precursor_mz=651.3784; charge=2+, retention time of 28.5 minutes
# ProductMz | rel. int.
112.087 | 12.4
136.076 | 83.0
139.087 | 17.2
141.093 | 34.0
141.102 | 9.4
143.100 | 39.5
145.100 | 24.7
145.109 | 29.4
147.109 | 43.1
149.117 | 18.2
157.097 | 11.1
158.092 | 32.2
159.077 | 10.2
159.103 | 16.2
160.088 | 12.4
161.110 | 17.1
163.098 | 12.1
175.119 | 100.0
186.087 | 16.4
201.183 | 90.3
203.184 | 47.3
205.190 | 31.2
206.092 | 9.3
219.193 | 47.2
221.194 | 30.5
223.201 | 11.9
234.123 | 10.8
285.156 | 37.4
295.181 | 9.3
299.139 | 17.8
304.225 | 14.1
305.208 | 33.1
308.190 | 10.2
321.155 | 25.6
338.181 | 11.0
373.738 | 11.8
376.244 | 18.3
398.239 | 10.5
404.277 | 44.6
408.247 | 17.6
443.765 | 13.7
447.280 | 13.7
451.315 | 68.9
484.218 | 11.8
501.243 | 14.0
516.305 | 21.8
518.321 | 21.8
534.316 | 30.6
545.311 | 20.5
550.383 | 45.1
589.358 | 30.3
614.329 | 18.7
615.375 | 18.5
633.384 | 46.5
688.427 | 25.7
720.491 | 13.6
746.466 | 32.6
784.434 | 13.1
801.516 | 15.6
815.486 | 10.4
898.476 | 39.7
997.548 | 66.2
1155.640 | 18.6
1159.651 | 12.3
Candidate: (itraq8)-VNAVLYYR - high
PTMs: an iTRAQ 8-plex tag on the N-terminus
Theoretical neutral mass: 1300.7446 Da
Matched intensity: 32%
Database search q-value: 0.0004
Protein match: Erthyrocyte band 7 integral membrane protein (MAE_46250, B0JUJ9)
Order not fixed by the main ion series: none
Identified fragments: imm R-NH3 (112.087), imm Y (136.076), y(1)-NH3 (158.092), y(1) (175.119), int(NAV) (285.156), y(2)-NH3 (321.155), y(2) (338.181), int(NAVL) (398.239), b(1) (404.277), y(3)-NH3 (484.218), y(3) (501.243), b(2) (518.321), b(3) (589.358), y(4) (614.329), b(4) (688.427), y(6) (784.434), b(5) (801.516), y(7) (898.476)

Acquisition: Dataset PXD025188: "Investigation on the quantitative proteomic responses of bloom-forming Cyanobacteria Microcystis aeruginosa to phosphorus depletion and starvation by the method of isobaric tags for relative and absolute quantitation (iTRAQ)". Sample origin: Microcystis aeruginosa. Sample conditions: strain: FACHB-905; material: cells; medium: BG-11 with varied phosphorus; time: 7 days; mixed conditions: phosphorus 5.4 mg/L (2 replicates), 0.054 mg/L (3 replicates), 0 mg/L (3 replicates); fraction: SCX fraction 5. Proteins were subjected to digestion with trypsin. The fragmentation method was HCD, and the measurements were made on Q Exactive HF.